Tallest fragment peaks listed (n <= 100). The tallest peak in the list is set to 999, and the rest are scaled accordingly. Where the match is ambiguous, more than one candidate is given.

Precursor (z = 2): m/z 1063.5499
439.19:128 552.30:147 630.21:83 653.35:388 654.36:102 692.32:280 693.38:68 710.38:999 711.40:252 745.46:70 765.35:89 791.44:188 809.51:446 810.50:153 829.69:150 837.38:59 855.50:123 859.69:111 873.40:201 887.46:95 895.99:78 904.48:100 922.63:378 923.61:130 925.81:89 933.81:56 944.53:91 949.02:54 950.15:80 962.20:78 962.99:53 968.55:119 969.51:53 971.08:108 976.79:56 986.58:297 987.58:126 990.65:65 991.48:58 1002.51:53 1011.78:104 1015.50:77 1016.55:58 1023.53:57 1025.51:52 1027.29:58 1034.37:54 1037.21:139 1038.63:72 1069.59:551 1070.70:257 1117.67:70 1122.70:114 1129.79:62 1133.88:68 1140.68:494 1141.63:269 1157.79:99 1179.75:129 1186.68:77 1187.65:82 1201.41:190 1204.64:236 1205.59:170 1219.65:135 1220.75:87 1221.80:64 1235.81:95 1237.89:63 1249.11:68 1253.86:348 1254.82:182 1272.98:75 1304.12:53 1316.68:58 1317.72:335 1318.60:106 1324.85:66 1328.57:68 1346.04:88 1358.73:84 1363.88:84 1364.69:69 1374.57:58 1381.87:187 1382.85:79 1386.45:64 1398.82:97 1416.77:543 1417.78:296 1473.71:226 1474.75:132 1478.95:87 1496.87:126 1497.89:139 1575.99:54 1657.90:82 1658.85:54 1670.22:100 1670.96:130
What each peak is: 439.19 -> y3; 552.30 -> y4; 653.35 -> y5; 710.38 -> y6; 809.51 -> y7; 922.63 -> y8; 1069.59 -> y9; 1140.68 -> y10; 1253.86 -> y11; 1324.85 -> y12; 1381.87 -> y13; 1496.87 -> y14; 630.21 -> b6; 745.46 -> b7; 873.40 -> b9; 986.58 -> b10; 1204.64 -> b12; 1317.72 -> b13; 1416.77 -> b14; 1473.71 -> b15; 1122.70 -> y10-18; 1235.81 -> y11-18; 855.50 -> b9-18; 968.55 -> b10-18; 1186.68 -> b12-18; 1398.82 -> b14-18; 654.36 -> y5 M+1; 711.40 -> y6 M+1; 810.50 -> y7 M+1; 923.61 -> y8 M+1; 987.58 -> b10 M+1; 1070.70 -> y9 M+1; 1141.63 -> y10 M+1; 1205.59 -> b12 M+1; 1254.82 -> y11 M+1; 1318.60 -> b13 M+1; 1382.85 -> y13 M+1; 1417.78 -> b14 M+1; 1474.75 -> b15 M+1; 1497.89 -> y14 M+1
Interpretation: ADIC[Carbamidomethyl]AVDGALAFLVGTLTYR (confidence 0.99)
Modified residues: carbamidomethylation on C4; Chemical formula: C95H152N24O29S; Bonds covered: 12 of 19; Order not shown by the fragments: A1-V6, T18-R20

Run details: Species in the dataset: Mus musculus and Rattus norvegicus. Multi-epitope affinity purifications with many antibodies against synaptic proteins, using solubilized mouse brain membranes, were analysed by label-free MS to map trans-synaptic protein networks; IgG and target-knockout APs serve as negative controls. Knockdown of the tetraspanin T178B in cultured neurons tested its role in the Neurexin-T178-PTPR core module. Sample details: material: brain membrane fraction; treatment: affinity purification with anti-NRX1A; method: Orbitrap Elite, CID top10. Proteolytic enzyme: trypsin. Peptides were fragmented with CID. Expect fragment mass errors of up to 0.5 m/z.